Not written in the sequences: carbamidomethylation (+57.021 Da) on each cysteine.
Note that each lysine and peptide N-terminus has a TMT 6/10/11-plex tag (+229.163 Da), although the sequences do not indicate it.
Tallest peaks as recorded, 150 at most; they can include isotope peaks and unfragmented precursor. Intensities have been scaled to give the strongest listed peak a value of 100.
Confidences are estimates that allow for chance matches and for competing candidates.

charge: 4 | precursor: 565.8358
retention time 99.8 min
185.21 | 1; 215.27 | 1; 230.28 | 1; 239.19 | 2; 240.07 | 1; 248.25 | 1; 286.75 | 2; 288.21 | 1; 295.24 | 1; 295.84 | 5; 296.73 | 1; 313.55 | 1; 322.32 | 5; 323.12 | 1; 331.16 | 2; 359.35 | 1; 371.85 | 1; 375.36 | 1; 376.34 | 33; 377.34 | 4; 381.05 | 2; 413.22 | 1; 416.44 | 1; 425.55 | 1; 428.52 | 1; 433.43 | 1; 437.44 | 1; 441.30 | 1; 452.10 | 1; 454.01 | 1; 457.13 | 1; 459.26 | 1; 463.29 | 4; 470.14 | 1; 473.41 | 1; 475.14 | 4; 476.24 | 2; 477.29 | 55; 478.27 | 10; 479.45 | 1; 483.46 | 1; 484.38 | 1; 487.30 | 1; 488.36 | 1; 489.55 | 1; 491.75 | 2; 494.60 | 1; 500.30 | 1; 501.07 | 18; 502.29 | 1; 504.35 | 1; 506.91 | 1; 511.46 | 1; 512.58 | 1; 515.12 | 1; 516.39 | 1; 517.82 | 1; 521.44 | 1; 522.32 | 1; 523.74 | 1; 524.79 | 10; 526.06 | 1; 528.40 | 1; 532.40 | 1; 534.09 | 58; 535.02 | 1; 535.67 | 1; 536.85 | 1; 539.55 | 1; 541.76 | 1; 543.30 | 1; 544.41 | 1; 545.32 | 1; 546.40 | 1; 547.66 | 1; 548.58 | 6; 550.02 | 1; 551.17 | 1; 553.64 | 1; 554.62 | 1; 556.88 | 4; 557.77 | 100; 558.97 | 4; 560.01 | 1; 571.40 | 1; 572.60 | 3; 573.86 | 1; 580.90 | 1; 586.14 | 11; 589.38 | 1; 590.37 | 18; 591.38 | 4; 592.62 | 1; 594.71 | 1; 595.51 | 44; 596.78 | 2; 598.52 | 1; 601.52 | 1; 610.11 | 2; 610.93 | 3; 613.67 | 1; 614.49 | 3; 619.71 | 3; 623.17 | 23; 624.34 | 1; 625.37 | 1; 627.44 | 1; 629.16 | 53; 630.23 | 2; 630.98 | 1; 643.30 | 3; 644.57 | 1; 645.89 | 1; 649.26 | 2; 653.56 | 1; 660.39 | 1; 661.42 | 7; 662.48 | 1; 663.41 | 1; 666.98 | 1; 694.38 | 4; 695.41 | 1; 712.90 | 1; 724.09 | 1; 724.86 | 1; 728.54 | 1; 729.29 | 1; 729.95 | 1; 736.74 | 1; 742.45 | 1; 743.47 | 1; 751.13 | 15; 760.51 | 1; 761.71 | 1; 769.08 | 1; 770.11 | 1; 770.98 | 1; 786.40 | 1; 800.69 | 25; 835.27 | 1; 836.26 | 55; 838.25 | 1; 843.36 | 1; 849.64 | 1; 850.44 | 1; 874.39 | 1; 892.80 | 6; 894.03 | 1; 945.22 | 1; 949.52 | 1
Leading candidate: VSPFVDAHHPALVAITK (confidence 0.99)
Modifications: only the fixed ones
Chemical formula: C100[13C]8H172N24[15N]2O26
Calculated monoisotopic mass: 2259.3145 Da
Precursor mass error: -0.2 ppm
Bond coverage: 5 of 16
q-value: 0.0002
From protein: BOS complex subunit NCLN (PAPYR_1996, A0ABQ8UQJ0)
Residues: 433-449
Organism: Paratrimastix pyriformis
Observed mass: 2259.314 Da
Fragment ions: y2^2+ at 239.19, y3^2+ at 295.84, y1 at 376.34, y1 13C at 377.34, y2 at 477.29, y2 13C at 478.27, b12^3+ at 501.07, b13^3+ at 534.09, b14^3+ at 557.77, y3 at 590.37, y3 13C at 591.38, b15^3+ at 595.51, b16-18^3+ at 623.17, b16^3+ at 629.16, y4 at 661.42, y4 13C at 662.48, b12^2+ at 751.13, b13^2+ at 800.69, b14^2+ at 836.26, b15^2+ at 892.80

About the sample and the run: The sample was sourced from Paratrimastix pyriformis. Sample conditions: material: cells; tmt channels: differential centrifugation subcellular fractions (LOPIT). The protease used was trypsin. Instrument used: Orbitrap Fusion. Fragmentation used: CID. Fragment masses are of low resolution, good to about 0.5 m/z.